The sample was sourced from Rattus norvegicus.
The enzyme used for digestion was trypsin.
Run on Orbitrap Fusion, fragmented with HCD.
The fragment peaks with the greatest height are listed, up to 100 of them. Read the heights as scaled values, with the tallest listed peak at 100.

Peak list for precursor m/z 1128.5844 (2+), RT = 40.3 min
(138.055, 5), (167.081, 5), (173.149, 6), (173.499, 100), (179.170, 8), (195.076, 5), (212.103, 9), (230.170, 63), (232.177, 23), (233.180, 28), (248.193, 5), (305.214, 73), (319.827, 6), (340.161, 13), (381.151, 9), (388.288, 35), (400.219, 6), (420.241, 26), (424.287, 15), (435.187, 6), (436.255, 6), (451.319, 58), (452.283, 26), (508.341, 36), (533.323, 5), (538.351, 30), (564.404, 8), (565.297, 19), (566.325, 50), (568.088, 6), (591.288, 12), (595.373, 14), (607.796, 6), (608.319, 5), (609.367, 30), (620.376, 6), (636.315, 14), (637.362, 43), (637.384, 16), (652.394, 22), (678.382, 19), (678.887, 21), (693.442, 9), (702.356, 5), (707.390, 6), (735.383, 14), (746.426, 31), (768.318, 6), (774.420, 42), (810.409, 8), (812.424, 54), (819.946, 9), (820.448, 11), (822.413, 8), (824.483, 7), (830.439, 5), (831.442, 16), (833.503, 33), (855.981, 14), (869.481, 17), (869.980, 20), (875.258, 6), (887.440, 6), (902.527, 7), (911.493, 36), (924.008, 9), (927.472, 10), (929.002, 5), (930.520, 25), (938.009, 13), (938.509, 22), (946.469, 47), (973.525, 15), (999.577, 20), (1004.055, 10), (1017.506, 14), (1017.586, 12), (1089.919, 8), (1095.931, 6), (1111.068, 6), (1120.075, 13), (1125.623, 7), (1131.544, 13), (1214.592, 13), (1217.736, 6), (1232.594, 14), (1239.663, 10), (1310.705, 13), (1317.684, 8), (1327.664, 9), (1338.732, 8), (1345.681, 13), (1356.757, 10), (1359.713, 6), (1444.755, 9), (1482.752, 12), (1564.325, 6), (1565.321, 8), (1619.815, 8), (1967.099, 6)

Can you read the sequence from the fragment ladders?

Converting the precursor at m/z 1128.5844 (2+) to neutral mass gives 2255.154 Da.

The y-ion series, read from the C-terminus, with a start of 19.018 (water plus a proton):
y1 451.319: +432.301 = K(+304.21)
y2 538.351: +87.032 = S
y3 652.394: +114.043 = N
y4 812.424: +160.030 = C(+57.02)
y5 911.493: +99.069 = V
y7 1125.623: +214.130 = a gap consistent with L/I + T
y8 1239.663: +114.040 = N
y9 1310.705: +71.042 = A
y11 1482.752: +172.047 = a gap consistent with D + G
y12 1619.815: +137.063 = H
From the final y ion to the whole peptide (MH+): 636.35 = an open gap

b series, reading in from the N-terminus, initial value a proton (1.007):
b1 452.283: +451.276 = F with the terminal +304.21
b2 566.325: +114.042 = N
b3 637.362: +71.037 = A
b4 774.420: +137.058 = H
b5 831.442: +57.022 = G
b6 946.469: +115.027 = D
b7 1017.506: +71.037 = A
b8 1131.544: +114.038 = N
b9 1232.594: +101.050 = T
b10 1345.681: +113.087 = L/I
b11 1444.755: +99.074 = V

The spectrum is assigned to [TMTpro]-FNAHGDANTIVC[Carbamidomethyl]NSK[TMTpro], calculated mass 2255.161 Da. Telling L from I takes more than these masses.

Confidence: high, 99%
Fragment matches:
m/z 305.21: cleaved tag
m/z 381.15: int. AHGD
m/z 400.22: int. ANTI
m/z 424.29: a1
m/z 451.32: y1
m/z 452.28: b1
m/z 538.35: y2
m/z 566.33: b2
m/z 607.80: b9-H2O++
m/z 609.37: a3
m/z 637.36: b3
m/z 652.39: y3
m/z 746.43: a4
m/z 774.42: b4
m/z 810.41: y12++
m/z 812.42: y4
m/z 831.44: b5
m/z 911.49: y5
m/z 946.47: b6
m/z 1017.51: b7
m/z 1120.08: p-NH3++
m/z 1125.62: y7
m/z 1131.54: b8
m/z 1214.59: b9-H2O
m/z 1232.59: b9
m/z 1239.66: y8
m/z 1310.71: y9
m/z 1317.68: a10
m/z 1327.66: b10-H2O
m/z 1345.68: b10
m/z 1444.76: b11
m/z 1482.75: y11
m/z 1619.82: y12